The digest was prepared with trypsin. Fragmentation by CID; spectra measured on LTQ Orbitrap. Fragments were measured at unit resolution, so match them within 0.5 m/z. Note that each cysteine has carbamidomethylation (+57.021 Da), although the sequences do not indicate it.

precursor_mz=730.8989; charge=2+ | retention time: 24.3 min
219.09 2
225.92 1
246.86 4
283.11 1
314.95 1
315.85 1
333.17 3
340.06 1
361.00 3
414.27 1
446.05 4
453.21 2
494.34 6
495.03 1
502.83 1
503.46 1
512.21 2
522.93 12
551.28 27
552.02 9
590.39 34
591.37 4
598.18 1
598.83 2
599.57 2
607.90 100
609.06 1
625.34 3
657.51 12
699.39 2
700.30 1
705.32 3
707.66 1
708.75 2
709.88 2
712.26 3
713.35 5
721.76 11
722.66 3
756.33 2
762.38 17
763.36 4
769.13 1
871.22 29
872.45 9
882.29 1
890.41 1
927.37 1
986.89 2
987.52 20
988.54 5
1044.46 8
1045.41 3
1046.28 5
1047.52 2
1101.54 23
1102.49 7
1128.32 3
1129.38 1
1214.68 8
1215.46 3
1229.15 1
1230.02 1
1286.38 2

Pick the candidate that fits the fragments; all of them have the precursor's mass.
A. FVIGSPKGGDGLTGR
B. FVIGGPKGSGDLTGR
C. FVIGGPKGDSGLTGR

C
Matched b and y ion counts: 14 for A, 20 for B and 23 for C.

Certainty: 99%
Peak annotations: 607.90 is y13++ | 590.39 is y6+ | 871.22 is b9+ | 551.28 is y12++ | 1101.54 is y12+ | 987.52 is y10+ | 762.38 is y8+ | 522.93 is y11++ | 657.51 is y14++ | 721.76 is precursor-H2O++ | 1044.46 is y11+ | 1214.68 is y13+ | 1102.49 is y12+ 13C | 494.34 is y10++ | 988.54 is y10+ 13C | 591.37 is y6+ 13C | 763.36 is y8+ 13C | 705.32 is y7+ | 1045.41 is y11+ 13C | 333.17 is y3+ | 598.83 is y13-H2O++ | 756.33 is b8+